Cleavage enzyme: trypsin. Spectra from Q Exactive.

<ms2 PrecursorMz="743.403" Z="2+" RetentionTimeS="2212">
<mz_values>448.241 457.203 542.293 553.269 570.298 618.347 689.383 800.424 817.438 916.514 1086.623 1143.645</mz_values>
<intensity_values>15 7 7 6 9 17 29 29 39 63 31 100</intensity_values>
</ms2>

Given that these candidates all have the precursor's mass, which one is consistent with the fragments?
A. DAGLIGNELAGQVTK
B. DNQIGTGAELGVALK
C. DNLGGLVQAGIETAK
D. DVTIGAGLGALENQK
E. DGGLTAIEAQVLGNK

C fits best.

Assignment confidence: confident, 99%
Fragment annotation:
m/z 448.241: y4
m/z 457.203: b5
m/z 542.293: a6
m/z 553.269: b6-17
m/z 570.298: b6
m/z 618.347: y6
m/z 689.383: y7
m/z 800.424: y8-17
m/z 817.438: y8
m/z 916.514: y9
m/z 1086.623: y11
m/z 1143.645: y12